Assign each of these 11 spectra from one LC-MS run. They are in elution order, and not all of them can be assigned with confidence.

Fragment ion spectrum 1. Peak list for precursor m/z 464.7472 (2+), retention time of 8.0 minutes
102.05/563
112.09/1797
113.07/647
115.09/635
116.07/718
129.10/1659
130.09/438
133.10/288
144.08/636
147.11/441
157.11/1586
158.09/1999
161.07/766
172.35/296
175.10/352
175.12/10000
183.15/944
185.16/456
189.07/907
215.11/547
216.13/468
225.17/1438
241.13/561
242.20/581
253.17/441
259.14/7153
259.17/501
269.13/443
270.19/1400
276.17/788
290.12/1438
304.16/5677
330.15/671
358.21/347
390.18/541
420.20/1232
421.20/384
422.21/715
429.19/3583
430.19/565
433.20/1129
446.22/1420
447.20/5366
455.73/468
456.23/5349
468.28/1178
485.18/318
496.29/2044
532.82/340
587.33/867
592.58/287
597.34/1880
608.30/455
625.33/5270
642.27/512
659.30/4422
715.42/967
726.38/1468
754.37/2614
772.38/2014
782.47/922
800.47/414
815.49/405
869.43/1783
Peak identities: 175.12 y1 +R, 304.16 y2 +E, 433.20 y3 +E, 659.30 y5 +PE, 330.15 y5^2, 772.38 y6 +I, 270.19 b2 +RI, 496.29 b4 +PE, 625.33 b5 +E, 754.37 b6 +E, 157.11 y1-H2O, 158.09 y1-NH3, 642.27 y5-NH3, 253.17 b2-NH3, 242.20 a2, 597.34 a5, 726.38 a6, 456.23 precursor-NH3^2, 485.18 int PEEE, 102.05 imm(E), 112.09 imm(R-NH3)
Best match: RIPEEER
Assignment confidence: almost certain
Not ruled out: nothing close
Monoisotopic mass: 927.4774 Da; Share of listed intensity explained: 54%; Bonds covered: 5 of 6; Residues the ladder does not order: P3-E4

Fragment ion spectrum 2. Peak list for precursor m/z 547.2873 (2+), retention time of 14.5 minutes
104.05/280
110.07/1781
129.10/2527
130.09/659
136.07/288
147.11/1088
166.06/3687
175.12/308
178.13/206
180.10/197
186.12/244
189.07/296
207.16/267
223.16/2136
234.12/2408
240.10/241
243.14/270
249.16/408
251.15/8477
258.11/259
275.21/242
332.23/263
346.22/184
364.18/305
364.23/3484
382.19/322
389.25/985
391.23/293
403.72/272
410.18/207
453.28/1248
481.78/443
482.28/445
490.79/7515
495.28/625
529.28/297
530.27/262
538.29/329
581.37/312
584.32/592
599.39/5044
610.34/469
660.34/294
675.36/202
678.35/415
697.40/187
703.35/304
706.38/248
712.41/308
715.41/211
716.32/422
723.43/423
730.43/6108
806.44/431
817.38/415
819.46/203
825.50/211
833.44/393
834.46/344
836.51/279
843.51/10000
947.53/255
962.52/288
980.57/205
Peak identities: 147.11 y1 +K, 391.23 y3 +PF, 678.35 y6 +EGT, 806.44 y7 +K, 403.72 y7^2, 962.52 y9 +GV, 189.07 b2 +MG, 703.35 b7, 129.10 y1-H2O, 130.09 y1-NH3, 660.34 y6-H2O, 538.29 precursor-H2O^2, 104.05 imm(M)
Best match: MGVKEGTPFK
Assignment confidence: highly likely
Not ruled out: nothing close
Monoisotopic mass: 1092.5638 Da; Share of listed intensity explained: 10%; Bonds covered: 6 of 9; Residues the ladder does not order: E5-T7, P8-F9
Probably co-isolated: IHIMPIGGKK (2+), giving 251.15 b2, 275.21 y2, 332.23 y3, 364.23 b3, 389.25 y4, 495.28 b4, 599.39 y6, 730.43 y7, 843.51 y8, 980.57 y9

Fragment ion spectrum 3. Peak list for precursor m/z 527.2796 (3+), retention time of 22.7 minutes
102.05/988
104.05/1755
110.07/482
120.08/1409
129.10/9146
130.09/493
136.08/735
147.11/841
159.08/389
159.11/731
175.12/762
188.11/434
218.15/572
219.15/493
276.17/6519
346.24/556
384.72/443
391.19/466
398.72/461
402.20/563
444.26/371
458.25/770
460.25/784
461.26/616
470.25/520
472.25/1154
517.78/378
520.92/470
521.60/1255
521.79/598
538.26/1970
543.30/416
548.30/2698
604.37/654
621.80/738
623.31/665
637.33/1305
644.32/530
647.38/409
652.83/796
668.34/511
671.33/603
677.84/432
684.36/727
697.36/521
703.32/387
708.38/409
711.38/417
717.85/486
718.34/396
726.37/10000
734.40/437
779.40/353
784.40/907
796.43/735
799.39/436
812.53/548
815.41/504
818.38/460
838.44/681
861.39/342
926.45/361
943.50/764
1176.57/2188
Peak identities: 175.12 y1 +R, 276.17 y2 +T, 391.19 y3 +D, 538.26 y4 +F, 637.33 y5 +V, 784.40 y6 +F, 677.84 y11^2, 726.37 y12^2 +P, 697.36 b6, 796.43 b7 +V, 398.72 b7^2, 943.50 b8 +F, 472.25 b8^2, 521.79 b9^2 +V, 652.83 b11^2 +FD, 717.85 y12-NH3^2, 779.40 b7-NH3, 644.32 b11-NH3^2, 521.60 precursor-NH3^3, 102.05 imm(E), 120.08 imm(F)
Best match: KPERGEVFVFDTR
Assignment confidence: almost certain
Not ruled out: nothing close
Monoisotopic mass: 1578.8154 Da; Share of listed intensity explained: 47%; Bonds covered: 9 of 12; Residues the ladder does not order: E3-E6

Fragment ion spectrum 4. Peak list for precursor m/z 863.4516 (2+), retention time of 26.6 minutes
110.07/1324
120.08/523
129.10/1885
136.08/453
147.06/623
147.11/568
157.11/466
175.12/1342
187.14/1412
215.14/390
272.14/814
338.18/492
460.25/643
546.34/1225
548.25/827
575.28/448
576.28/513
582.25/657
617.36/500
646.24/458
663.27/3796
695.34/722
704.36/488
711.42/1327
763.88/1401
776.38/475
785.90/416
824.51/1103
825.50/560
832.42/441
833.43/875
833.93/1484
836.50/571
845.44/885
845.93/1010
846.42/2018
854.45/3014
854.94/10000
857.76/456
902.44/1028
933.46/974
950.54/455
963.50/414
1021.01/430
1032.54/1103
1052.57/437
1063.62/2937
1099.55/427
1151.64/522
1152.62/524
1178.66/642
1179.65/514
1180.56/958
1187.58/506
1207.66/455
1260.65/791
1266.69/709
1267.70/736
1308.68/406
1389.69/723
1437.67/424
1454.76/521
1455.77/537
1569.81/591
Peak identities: 175.12 y1 +R, 546.34 y5, 950.54 y8 +FKE, 1063.62 y9 +I, 1178.66 y10 +D, 1454.76 y12 +FE, 1569.81 y13 +D, 272.14 b2 +RD, 548.25 b4 +FE, 663.27 b5 +D, 1180.56 b9, 704.36 b11^2 +KV, 157.11 y1-H2O, 646.24 b5-NH3, 854.45 precursor-H2O^2, 854.94 precursor-NH3^2, 120.08 imm(F), 1455.77 y12 M+1
Best match: RDFEDIFKEKVGSR
Assignment confidence: almost certain
Not ruled out: nothing close
Monoisotopic mass: 1724.8846 Da; Share of listed intensity explained: 46%; Bonds covered: 8 of 13; Residues the ladder does not order: F3-E4, F7-E9, K10-V11, G12-S13

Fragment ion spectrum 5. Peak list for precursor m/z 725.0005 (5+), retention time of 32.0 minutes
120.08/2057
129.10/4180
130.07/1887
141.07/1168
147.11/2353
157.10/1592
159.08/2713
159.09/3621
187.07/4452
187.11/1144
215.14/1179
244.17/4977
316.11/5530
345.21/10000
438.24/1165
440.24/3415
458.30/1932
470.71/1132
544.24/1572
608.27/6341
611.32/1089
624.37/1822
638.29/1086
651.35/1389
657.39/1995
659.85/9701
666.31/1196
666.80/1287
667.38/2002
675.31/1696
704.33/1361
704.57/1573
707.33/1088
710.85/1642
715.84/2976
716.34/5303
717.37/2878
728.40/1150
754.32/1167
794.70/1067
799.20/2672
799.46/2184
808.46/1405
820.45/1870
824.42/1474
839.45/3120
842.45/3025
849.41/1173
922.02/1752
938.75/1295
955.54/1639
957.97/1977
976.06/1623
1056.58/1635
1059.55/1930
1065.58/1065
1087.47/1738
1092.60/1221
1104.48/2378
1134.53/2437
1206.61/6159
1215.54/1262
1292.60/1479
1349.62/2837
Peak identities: 147.11 y1 +K, 728.40 y6, 842.45 y7 +N, 955.54 y8 +L, 1056.58 y9 +T, 187.07 b2 +GE, 316.11 b3 +E, 129.10 y1-H2O, 159.08 a2, 159.09 imm(W)
Best match: GEEIPAGEKGKITSTLTLKNPTLWTLNAPHLYK
Assignment confidence: about even
Not ruled out: nothing close

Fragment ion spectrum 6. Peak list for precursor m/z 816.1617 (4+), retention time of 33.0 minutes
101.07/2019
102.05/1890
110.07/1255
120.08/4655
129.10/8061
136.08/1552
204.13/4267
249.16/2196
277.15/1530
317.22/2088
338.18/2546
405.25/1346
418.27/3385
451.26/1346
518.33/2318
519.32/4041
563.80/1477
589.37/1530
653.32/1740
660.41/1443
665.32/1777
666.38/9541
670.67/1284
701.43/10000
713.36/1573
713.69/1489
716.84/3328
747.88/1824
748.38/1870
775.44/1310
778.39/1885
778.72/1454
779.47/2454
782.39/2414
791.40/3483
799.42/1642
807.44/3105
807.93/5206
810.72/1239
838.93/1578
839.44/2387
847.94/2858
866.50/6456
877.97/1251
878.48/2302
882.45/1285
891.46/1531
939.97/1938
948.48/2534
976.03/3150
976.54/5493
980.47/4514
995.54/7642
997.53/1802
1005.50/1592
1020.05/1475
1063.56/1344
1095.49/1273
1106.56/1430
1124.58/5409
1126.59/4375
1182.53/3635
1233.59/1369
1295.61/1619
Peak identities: 204.13 y2 +GK, 317.22 y3 +L, 418.27 y4 +T, 519.32 y5 +T, 666.38 y6 +F, 779.47 y7 +I, 866.50 y8 +S, 995.54 y9 +E, 1124.58 y10 +E, 405.25 b3 +KIY, 518.33 b4 +I, 589.37 b5 +A, 660.41 b6 +A, 775.44 b7 +D, 747.88 b13^2, 791.40 b14^2 +S, 847.94 b15^2 +L, 891.46 b16^2 +S, 948.48 b17^2 +N, 1005.50 b18^2 +N, 670.67 b18^3, 713.36 b19^3 +Q, 129.10 y1-H2O, 1106.56 y10-H2O, 782.39 b14-H2O^2, 838.93 b15-H2O^2, 839.44 b15-NH3^2, 882.45 b16-H2O^2, 939.97 b17-NH3^2, 249.16 int IY-CO, 277.15 int IY, 101.07 imm(Q), 102.05 imm(E), 120.08 imm(F), 136.08 imm(Y), 748.38 b13^2 M+1
Best match: KIYIAADKSNFNESLSNNQEESIFTTLGK
Assignment confidence: almost certain
Not ruled out: nothing close
Monoisotopic mass: 3260.6201 Da; Share of listed intensity explained: 59%; Bonds covered: 20 of 28; Residues the ladder does not order: K1-Y3, K8-E13, G28-K29

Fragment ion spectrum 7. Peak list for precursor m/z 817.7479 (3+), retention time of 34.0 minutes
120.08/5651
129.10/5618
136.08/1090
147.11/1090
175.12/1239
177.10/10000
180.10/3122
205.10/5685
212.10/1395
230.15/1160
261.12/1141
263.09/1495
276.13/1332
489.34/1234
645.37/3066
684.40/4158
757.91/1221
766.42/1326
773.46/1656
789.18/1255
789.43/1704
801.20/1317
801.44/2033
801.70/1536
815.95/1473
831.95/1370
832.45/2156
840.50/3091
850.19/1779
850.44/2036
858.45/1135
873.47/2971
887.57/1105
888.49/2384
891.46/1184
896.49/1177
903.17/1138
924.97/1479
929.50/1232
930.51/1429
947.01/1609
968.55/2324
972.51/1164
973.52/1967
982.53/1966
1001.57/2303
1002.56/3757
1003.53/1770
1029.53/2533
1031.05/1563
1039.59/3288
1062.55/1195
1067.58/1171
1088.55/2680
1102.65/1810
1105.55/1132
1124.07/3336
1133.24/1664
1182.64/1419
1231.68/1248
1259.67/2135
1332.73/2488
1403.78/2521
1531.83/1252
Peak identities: 147.11 y1 +K, 489.34 y4 +TKL, 887.57 y8, 1102.65 y10 +NT, 1231.68 y11 +E, 1332.73 y12 +T, 1403.78 y13 +A, 1531.83 y14 +Q, 766.42 y14^2, 815.95 y15^2 +V, 873.47 y16^2 +D, 973.52 y18^2 +SL, 1031.05 y19^2 +D, 1088.55 y20^2 +D, 1124.07 y21^2 +A, 205.10 b2 +GF, 276.13 b3 +A, 129.10 y1-H2O, 757.91 y14-NH3^2, 177.10 a2, 120.08 imm(F)
Best match: GFADDSLDVQATENTGELVTKLK
Assignment confidence: almost certain
Not ruled out: nothing close
Monoisotopic mass: 2450.2177 Da; Share of listed intensity explained: 42%; Bonds covered: 14 of 22; Residues the ladder does not order: G1-F2, S6-L7, N14-T15, G16-V19, T20-L22

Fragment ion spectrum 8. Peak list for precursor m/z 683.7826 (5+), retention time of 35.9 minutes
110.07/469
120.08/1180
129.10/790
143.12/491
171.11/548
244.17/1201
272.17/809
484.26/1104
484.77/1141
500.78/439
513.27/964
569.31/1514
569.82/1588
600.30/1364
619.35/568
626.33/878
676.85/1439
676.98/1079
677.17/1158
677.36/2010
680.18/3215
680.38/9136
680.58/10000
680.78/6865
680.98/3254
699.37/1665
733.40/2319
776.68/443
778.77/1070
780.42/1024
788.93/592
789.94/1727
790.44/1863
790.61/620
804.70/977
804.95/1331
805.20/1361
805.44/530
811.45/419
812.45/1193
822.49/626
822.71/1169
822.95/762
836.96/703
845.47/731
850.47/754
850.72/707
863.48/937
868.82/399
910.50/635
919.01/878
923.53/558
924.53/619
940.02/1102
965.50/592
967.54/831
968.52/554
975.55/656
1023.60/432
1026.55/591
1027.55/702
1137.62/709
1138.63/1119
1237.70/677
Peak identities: 500.78 y8^2, 1137.62 y9 +H, 569.31 y9^2, 626.33 y10^2 +N, 676.85 y11^2 +T, 733.40 y12^2 +L, 789.94 y13^2 +I, 863.48 y14^2 +F, 778.77 y19^3, 788.93 b14^2, 845.47 b15^2 +I, 919.01 b16^2 +F, 975.55 b17^2 +I, 968.52 y16-NH3^2, 965.50 b9-NH3, 780.42 b14-NH3^2, 836.96 b15-NH3^2, 910.50 b16-NH3^2, 680.18 precursor-H2O^5, 680.38 precursor-NH3^5, 110.07 imm(H), 120.08 imm(F), 569.82 y9^2 M+1, 680.58 precursor-NH3^5 M+1, 680.78 precursor-NH3^5 M+2, 680.98 precursor-NH3^5 M+3, 790.44 y13^2 M+1
Best match: QAIDRLDGLVPRQNIFILTNHLQEAEVRR
Assignment confidence: highly likely
Not ruled out: nothing close
Monoisotopic mass: 3413.8644 Da; Share of listed intensity explained: 63%; Bonds covered: 9 of 28; Residues the ladder does not order: Q1-V10, P11-N14, L22-R29
Probably co-isolated: VAPVRATDLVDVIVSGPDPK (3+), giving 171.11 b2, 244.17 y2, 513.27 y5, 600.30 y6, 699.37 y7, 812.45 y8, 923.53 b9, 1026.55 y10

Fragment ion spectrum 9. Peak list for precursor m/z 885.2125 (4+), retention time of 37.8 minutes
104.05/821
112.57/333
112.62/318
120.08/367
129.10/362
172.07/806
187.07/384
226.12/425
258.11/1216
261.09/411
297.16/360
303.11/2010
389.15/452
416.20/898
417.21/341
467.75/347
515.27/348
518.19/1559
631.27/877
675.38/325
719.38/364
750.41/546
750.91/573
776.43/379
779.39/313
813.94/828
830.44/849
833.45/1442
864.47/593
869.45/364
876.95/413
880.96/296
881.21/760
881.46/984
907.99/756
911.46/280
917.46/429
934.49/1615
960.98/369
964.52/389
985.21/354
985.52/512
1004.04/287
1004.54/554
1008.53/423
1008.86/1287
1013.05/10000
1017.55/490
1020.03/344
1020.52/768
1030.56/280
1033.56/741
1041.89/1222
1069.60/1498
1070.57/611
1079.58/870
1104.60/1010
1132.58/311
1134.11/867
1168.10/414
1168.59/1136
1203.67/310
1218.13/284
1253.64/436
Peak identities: 675.38 y6, 776.43 y7 +T, 833.45 y8 +G, 934.49 y9 +T, 467.75 y9^2, 1033.56 y10 +V, 1104.60 y11 +A, 1203.67 y12 +V, 750.41 y15^2 +PQA, 1008.53 y28^3, 172.07 b2 +NG, 303.11 b3 +M, 416.20 b4 +L, 515.27 b5 +V, 1132.58 b20^2, 1168.10 b21^2 +A, 129.10 y1-H2O, 917.46 y9-NH3, 880.96 precursor-NH3^4, 297.16 int APQ, 104.05 imm(M), 120.08 imm(F), 750.91 y15^2 M+1, 881.21 precursor-NH3^4 M+1, 881.46 precursor-NH3^4 M+2, 1008.86 y28^3 M+1
Best match: NGMLVAQDFFRKNGLEFAPQAVAVTGTGSRLDK
Assignment confidence: highly likely
Not ruled out: nothing close
Monoisotopic mass: 3536.8198 Da; Share of listed intensity explained: 36%; Bonds covered: 13 of 32; Residues the ladder does not order: N1-G2, A6-A18, P19-Q20, G28-K33
Probably co-isolated: DAAMELPLSTPNADIVKAVESAREK (3+), giving 187.07 b2, 258.11 b3, 389.15 b4, 518.19 b5, 631.27 b6

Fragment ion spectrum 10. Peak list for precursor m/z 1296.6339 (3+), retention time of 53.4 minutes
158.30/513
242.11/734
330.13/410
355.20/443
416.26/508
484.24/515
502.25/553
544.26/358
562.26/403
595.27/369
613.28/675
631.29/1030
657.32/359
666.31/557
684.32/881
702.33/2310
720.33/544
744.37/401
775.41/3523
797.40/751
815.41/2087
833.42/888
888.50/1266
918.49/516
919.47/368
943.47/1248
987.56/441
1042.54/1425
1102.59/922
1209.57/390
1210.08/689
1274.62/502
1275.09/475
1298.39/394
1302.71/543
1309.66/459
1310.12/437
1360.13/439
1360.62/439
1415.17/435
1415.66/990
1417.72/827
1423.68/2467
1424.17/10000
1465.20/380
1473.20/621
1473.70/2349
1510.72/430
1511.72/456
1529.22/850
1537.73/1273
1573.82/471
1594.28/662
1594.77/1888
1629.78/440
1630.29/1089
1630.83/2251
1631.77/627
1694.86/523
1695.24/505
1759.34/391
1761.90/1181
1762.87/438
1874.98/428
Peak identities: 918.49 y8, 1510.72 y14, 1209.57 y22^2, 1423.68 y26^2, 1473.20 y27^2 +V, 502.25 b5, 631.29 b6 +E, 702.33 b7 +A, 815.41 b8 +L, 943.47 b9 +Q, 1042.54 b10 +V, 242.11 b3-H2O, 355.20 b4-H2O, 484.24 b5-H2O, 613.28 b6-H2O, 684.32 b7-H2O, 797.40 b8-H2O, 330.13 int EEA, 1210.08 y22^2 M+1, 1511.72 y14 M+1
Best match: ASTLEEALQVPMAEGSTEEYIKAMCSSIGENMALRK
Assignment confidence: highly likely
Not ruled out: nothing close
Monoisotopic mass: 3886.8461 Da; Share of listed intensity explained: 30%; Bonds covered: 9 of 35; Residues the ladder does not order: A1-E5, P11-E14, G15-K22, A23-I28, G29-K36

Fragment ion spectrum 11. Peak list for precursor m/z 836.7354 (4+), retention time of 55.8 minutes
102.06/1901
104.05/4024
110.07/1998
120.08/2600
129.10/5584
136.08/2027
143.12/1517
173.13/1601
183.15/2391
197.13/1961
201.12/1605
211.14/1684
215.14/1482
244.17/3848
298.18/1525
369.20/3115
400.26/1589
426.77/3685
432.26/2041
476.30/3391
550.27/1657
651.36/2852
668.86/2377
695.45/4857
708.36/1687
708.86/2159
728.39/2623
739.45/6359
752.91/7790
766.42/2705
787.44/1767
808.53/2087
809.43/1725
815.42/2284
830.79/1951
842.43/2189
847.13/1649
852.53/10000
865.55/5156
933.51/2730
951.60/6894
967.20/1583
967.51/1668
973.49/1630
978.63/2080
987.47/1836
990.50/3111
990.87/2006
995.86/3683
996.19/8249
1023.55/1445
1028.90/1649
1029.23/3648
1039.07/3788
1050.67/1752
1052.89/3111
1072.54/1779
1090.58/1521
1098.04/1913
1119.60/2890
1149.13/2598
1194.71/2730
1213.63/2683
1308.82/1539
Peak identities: 244.17 y2 +PK, 400.26 y4 +GV, 695.45 y7 +PVV, 808.53 y8 +L, 865.55 y9 +G, 978.63 y10 +I, 1194.71 y12 +SE, 739.45 b7, 852.53 b8 +I, 426.77 b8^2, 951.60 b9 +V, 476.30 b9^2, 1050.67 b10 +V, 129.10 y1-H2O, 102.06 imm(E)
Best match: RLGLDALIVVGGDGSQSTALLLSEIGLPVVGVPK
Assignment confidence: highly likely
Not ruled out: nothing close
Monoisotopic mass: 3342.9126 Da; Share of listed intensity explained: 34%; Bonds covered: 11 of 33; Residues the ladder does not order: R1-L7, G11-L22, S23-E24, P28-V30, G31-V32, P33-K34

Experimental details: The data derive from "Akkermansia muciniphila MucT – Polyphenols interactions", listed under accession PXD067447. The sample analysed here came from Akkermansia muciniphila ATCC BAA-835. Peptides were generated by digestion with trypsin. Acquisition: HCD on Orbitrap Exploris 480.